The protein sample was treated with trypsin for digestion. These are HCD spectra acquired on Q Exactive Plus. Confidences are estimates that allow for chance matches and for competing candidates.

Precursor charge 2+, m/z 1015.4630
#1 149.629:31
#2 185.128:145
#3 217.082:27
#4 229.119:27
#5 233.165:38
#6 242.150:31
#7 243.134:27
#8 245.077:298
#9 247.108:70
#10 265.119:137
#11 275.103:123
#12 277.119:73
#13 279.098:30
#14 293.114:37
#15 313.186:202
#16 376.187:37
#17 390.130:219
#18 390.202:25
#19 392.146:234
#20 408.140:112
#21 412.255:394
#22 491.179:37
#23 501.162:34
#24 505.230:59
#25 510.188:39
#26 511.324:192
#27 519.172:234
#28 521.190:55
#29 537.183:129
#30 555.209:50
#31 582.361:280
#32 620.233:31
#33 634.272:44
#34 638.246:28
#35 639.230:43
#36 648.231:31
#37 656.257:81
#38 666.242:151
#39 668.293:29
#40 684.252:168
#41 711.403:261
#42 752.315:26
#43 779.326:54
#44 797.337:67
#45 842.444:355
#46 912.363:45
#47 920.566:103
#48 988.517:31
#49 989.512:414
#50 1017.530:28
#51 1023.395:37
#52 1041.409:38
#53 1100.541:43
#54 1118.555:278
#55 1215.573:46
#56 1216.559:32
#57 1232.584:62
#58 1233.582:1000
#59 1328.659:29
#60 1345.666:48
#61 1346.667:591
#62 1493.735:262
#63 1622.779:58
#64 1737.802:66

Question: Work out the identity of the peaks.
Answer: [(185.128, "y1"), (217.082, "int DE-CO"), (229.119, "int ID"), (245.077, "int DE"), (265.119, "a2"), (275.103, "b2-H2O"), (277.119, "int EF"), (279.098, "int YD"), (293.114, "b2"), (313.186, "y2"), (376.187, "int FID"), (390.130, "b3-H2O"), (390.202, "int EFI"), (392.146, "int DEF"), (408.140, "b3"), (412.255, "y3"), (505.230, "int DEFI"), (511.324, "y4"), (519.172, "b4-H2O"), (537.183, "b4"), (555.209, "int YDEF"), (582.361, "y5"), (656.257, "a5"), (666.242, "b5-H2O"), (684.252, "b5"), (711.403, "y6"), (779.326, "b6-H2O"), (797.337, "b6"), (842.444, "y7"), (912.363, "b7"), (989.512, "y8"), (1023.395, "b8-H2O"), (1041.409, "b8"), (1100.541, "y9-H2O"), (1118.555, "y9"), (1215.573, "y10-H2O"), (1216.559, "y10-NH3"), (1233.582, "y10"), (1328.659, "y11-H2O"), (1346.667, "y11"), (1493.735, "y12"), (1622.779, "y13"), (1737.802, "y14")]

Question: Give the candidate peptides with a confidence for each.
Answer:
1. EYDEFIDEFMEAVVQR[+10.0083] - confident, 99%

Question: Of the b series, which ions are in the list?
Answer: b2, b3, b4, b5, b6, b7 and b8.

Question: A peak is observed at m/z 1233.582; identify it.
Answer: The signal at m/z 1233.582 corresponds to y10, namely the last 10 residues (DEFMEAVVQR), charge 1+.

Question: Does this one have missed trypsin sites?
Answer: Zero missed sites.